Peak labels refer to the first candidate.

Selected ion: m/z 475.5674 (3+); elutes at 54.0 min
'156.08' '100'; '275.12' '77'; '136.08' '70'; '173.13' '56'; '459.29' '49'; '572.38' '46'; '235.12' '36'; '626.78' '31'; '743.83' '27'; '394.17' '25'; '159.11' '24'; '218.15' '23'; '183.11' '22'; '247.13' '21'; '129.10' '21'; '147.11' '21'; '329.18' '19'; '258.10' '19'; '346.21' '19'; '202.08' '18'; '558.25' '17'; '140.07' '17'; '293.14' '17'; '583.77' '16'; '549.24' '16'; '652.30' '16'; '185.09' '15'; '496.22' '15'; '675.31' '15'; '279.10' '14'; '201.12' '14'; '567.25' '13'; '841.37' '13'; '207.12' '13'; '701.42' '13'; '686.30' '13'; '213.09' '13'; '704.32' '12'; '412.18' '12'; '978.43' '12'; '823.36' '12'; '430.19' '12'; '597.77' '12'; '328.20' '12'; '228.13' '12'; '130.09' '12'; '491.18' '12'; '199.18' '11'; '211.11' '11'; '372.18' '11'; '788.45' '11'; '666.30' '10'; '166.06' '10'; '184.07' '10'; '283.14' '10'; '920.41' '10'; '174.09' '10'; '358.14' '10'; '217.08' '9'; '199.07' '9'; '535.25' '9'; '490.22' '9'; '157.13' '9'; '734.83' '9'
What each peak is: 147.11 (y(1) +K); 218.15 (y(2) +A); 346.21 (y(3) +Q); 459.29 (y(4) +L); 572.38 (y(5) +L); 701.42 (y(6) +E); 788.45 (y(7) +S); 129.10 (y(1)-H2O); 130.09 (y(1)-NH3); 201.12 (y(2)-NH3); 328.20 (y(3)-H2O); 329.18 (y(3)-NH3); 213.09 (b(2)-H2O); 491.18 (b(4)-H2O); 136.08 (Y immonium)
Suggested sequence: ETYDQSELLQAK
Conf.: 99%
Calculated monoisotopic mass: 1423.6831 Da
Mass error: -1.9 ppm
Explained intensity: 28%
Backbone bonds with an ion: 7 of 11
From protein: Eukaryotic translation initiation factor 3 subunit E (LOC113502235, A0A7E5WFR3)
Location: 32-43
Order not fixed by the main ion series: E1-Q5

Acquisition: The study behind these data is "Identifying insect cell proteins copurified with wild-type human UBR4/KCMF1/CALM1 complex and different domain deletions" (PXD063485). The biological material was derived from Trichoplusia ni. Sample details: strain: High Five cells; material: purified recombinant human UBR4/KCMF1/CALM1 complex with copurified insect proteins; extract: HisTrap affinity and size-exclusion purification. Digestion enzyme: trypsin. These are HCD spectra acquired on Orbitrap Exploris 480.